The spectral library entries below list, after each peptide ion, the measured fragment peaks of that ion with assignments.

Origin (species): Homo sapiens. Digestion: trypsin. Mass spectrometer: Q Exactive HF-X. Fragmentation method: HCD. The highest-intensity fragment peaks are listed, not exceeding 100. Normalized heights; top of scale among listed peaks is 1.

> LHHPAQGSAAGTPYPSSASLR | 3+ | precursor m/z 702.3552
(147.112) 0.043
(155.081) 0.025
(159.076) 0.046 <internal-SA>
(166.061) 0.028
(172.107) 0.025
(175.119) 0.091 <y1+>
(185.091) 0.027 <internal-PS>
(198.088) 0.019
(207.112) 0.020
(225.892) 0.020
(226.117) 0.029
(233.128) 0.362 <internal-PY-CO>
(235.117) 0.031 <internal-HP>
(238.117) 0.032
(246.155) 0.026
(251.150) 0.200 <b2+>
(261.123) 0.206 <internal-PY>
(270.467) 0.027
(297.154) 0.035 <internal-PAQ>
(303.118) 0.030
(352.460) 0.025
(357.250) 0.025
(359.197) 0.322 <y7++>
(370.196) 0.060 <b3-H2O+>
(371.194) 0.044 <b7++>
(388.209) 0.226 <b3+>
(405.704) 0.105 <b8-H2O++>
(414.710) 0.092 <b8++>
(415.206) 0.029
(427.226) 0.028
(436.229) 0.043
(440.206) 0.020
(440.725) 0.023 <y8++>
(441.222) 0.154 <b9-H2O++>
(450.227) 0.172 <b9++>
(453.830) 0.020
(465.230) 0.019
(471.743) 0.026
(485.746) 0.159 <b10++>
(488.739) 0.054
(489.257) 0.105 <y9++>
(505.246) 0.032 <b11-H2O++>
(514.257) 0.144 <b11++>
(533.299) 0.053 <y5+>
(533.758) 0.020
(541.775) 0.034
(542.268) 0.062
(550.784) 0.029
(555.773) 0.083 <b12-H2O++>
(559.284) 0.040 <y11-H2O++>
(564.780) 0.105 <b12++>
(566.271) 0.026
(583.288) 0.026
(590.302) 0.039
(604.299) 0.048 <b13-H2O++>
(613.303) 0.033 <b13++>
(620.336) 0.090 <y6+>
(659.314) 0.037
(676.324) 0.020
(684.349) 0.055 <b6+>
(685.342) 0.027
(685.832) 0.023 <b14-H2O++>
(693.844) 0.022
(696.342) 0.030
(700.364) 0.028 <y7-NH3+>
(717.388) 1.000 <y7+>
(723.338) 0.031
(741.362) 0.038
(820.381) 0.020
(828.406) 0.043 <b8+>
(850.411) 0.050
(851.403) 0.022
(860.393) 0.029
(878.402) 0.022
(879.414) 0.022
(880.449) 0.140 <y8+>
(899.446) 0.066 <b9+>
(919.451) 0.027 <y19-NH3++>
(922.942) 0.025
(923.427) 0.025
(952.930) 0.023
(960.480) 0.023 <y9-NH3+>
(970.484) 0.070 <b10+>
(976.465) 0.050
(977.503) 0.776 <y9+>
(980.502) 0.024
(1027.501) 0.087 <b11+>
(1047.457) 0.026
(1078.546) 0.036 <y10+>
(1084.537) 0.038
(1110.537) 0.121 <b12-H2O+>
(1117.551) 0.034 <y11-H2O+>
(1118.576) 0.020
(1128.551) 0.102 <b12+>
(1135.573) 0.084 <y11+>
(1201.578) 0.021
(1206.606) 0.030 <y12+>
(1814.919) 0.050
(1815.543) 0.049
(2031.655) 0.019
How sure: 99%

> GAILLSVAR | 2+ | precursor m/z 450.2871
(69.071) 0.012
(70.066) 0.051
(72.081) 0.119 <V immonium>
(74.061) 0.011
(84.045) 0.015
(84.081) 0.044
(86.097) 1.000 <L/I immonium>
(89.060) 0.015
(101.071) 0.015 <a2+>
(102.055) 0.015
(104.053) 0.060
(110.072) 0.121
(120.081) 0.139
(129.066) 0.012 <b2+>
(129.102) 0.076
(130.086) 0.051
(136.075) 0.033
(147.113) 0.117
(158.092) 0.013 <y1-NH3+>
(160.078) 0.028
(175.119) 0.093 <y1+>
(176.106) 0.014
(185.165) 0.029
(187.144) 0.014
(197.128) 0.017
(199.180) 0.207 <internal-IL-CO>
(201.123) 0.033 <internal-LS>
(205.100) 0.023
(213.159) 0.014
(221.128) 0.017
(225.098) 0.027
(227.175) 0.036 <internal-IL>
(228.516) 0.012
(229.119) 0.017
(242.149) 0.065 <b3+>
(246.181) 0.044
(251.150) 0.026
(305.160) 0.033
(314.135) 0.014
(320.162) 0.011
(322.186) 0.045
(338.180) 0.011
(345.225) 0.011 <y3+>
(348.165) 0.014
(355.234) 0.014 <b4+>
(362.025) 0.012
(364.024) 0.019
(366.176) 0.045
(401.165) 0.011
(427.218) 0.015
(432.257) 0.059 <y4+>
(433.212) 0.023
(439.740) 0.045
(453.209) 0.029
(479.260) 0.014
(496.280) 0.018
(505.284) 0.025
(514.249) 0.011
(545.340) 0.079 <y5+>
(553.795) 0.014
(562.800) 0.050
(566.295) 0.010
(575.322) 0.013
(610.336) 0.010
(619.345) 0.038
(651.318) 0.014
(658.424) 0.071 <y6+>
(665.323) 0.010
(666.327) 0.019
(672.394) 0.051
(688.395) 0.020
(752.381) 0.013
(759.426) 0.066
(766.347) 0.016
(767.372) 0.017
(879.419) 0.016
How sure: 99%

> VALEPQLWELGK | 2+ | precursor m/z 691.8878
(101.071) 0.192 <Q immonium>
(102.055) 0.213 <E immonium>
(104.053) 0.049
(110.071) 0.336
(115.086) 0.050
(120.081) 1.000
(129.092) 0.045
(129.102) 0.693 <y1-H2O+>
(130.065) 0.101
(130.086) 0.144 <y1-NH3+>
(131.081) 0.076
(133.086) 0.123
(136.076) 0.524
(143.118) 0.245 <a2+>
(147.113) 0.188 <y1+>
(155.081) 0.105
(157.134) 0.136
(158.092) 0.049
(159.076) 0.069
(159.092) 0.119 <W immonium>
(159.113) 0.050
(169.098) 0.043
(169.133) 0.047
(171.113) 0.539 <b2+>
(173.128) 0.307
(175.119) 0.218
(183.112) 0.042
(183.148) 0.090
(185.128) 0.131
(185.164) 0.064
(187.143) 0.081
(190.053) 0.052
(197.128) 0.053
(199.180) 0.084
(201.123) 0.172
(204.134) 0.106 <y2+>
(211.144) 0.044
(213.159) 0.044
(215.139) 0.176
(216.098) 0.052
(220.250) 0.052
(220.274) 0.046
(226.118) 0.132
(227.175) 0.061
(228.134) 0.042
(229.117) 0.057
(231.113) 0.055
(233.165) 0.055
(233.189) 0.052
(239.174) 0.087
(243.133) 0.228
(248.159) 0.094
(249.159) 0.079
(251.148) 0.058
(258.145) 0.046
(284.196) 0.231 <b3+>
(288.203) 0.043
(314.170) 0.059 <internal-ALE>
(316.149) 0.066
(317.215) 0.062 <y3+>
(322.186) 0.074
(337.151) 0.056
(339.202) 0.071 <internal-PQL>
(385.242) 0.061 <a4+>
(387.165) 0.164
(413.239) 0.083 <b4+>
(419.707) 0.297
(420.201) 0.060
(445.190) 0.047
(446.260) 0.080 <y4+>
(460.239) 0.065
(477.261) 0.053 <y8-NH3++>
(485.280) 0.095
(485.771) 0.276 <y8++>
(558.275) 0.103
(587.336) 0.061
(632.342) 0.136 <y5+>
(654.324) 0.076 <internal-PQLWE>
(671.361) 0.045
(684.333) 0.081
(689.370) 0.050
(741.347) 0.215
(745.415) 0.083 <y6+>
(746.375) 0.076
(762.404) 0.088
(767.403) 0.073 <internal-PQLWEL>
(776.399) 0.097
(794.271) 0.042
(817.401) 0.048
(838.405) 0.463
(847.444) 0.049
(882.398) 0.046
(918.448) 0.072
(953.548) 0.052
(970.536) 0.566 <y8+>
(1062.455) 0.053
(1081.552) 0.046
(1099.570) 0.075 <y9+>
(1183.590) 0.055
(1212.643) 0.069
How sure: 99%